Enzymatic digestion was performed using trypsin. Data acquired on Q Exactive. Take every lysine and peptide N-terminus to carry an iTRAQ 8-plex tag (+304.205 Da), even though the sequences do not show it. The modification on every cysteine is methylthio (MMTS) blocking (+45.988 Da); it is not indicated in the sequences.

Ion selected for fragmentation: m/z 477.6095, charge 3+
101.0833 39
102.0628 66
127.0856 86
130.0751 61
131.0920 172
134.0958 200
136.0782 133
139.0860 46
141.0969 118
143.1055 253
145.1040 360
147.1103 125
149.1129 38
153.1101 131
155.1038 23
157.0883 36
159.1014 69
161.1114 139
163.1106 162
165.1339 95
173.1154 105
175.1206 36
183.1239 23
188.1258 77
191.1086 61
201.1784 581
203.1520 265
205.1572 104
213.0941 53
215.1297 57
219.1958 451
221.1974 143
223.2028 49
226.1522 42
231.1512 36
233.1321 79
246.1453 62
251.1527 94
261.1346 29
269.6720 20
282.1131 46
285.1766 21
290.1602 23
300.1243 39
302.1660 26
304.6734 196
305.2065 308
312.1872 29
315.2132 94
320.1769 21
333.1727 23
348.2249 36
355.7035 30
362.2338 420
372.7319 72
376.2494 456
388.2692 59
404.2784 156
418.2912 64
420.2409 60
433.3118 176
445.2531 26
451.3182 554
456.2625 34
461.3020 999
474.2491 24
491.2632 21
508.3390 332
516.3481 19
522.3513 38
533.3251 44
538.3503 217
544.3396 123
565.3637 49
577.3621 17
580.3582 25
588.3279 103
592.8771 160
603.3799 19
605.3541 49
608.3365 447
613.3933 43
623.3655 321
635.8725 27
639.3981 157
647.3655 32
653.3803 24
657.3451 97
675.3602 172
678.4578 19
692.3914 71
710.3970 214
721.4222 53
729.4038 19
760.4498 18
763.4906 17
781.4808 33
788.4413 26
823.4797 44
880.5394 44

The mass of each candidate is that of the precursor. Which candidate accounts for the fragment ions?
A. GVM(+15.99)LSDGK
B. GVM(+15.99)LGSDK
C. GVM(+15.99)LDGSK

The answer is A, GVM(+15.99)LSDGK. Matching the b and y ions to the spectrum gives 11 for A, 9 for B and 9 for C.

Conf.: 99%
Assigned peaks: [(312.19, "y3^2+"), (355.70, "y4^2+"), (362.23, "b1"), (433.31, "a2"), (451.32, "y1"), (461.30, "b2"), (508.34, "y2"), (544.34, "b3-CH4SO"), (605.35, "y3-H2O"), (608.34, "b3"), (623.37, "y3"), (692.39, "y4-H2O"), (710.40, "y4"), (721.42, "b4"), (823.48, "y5")]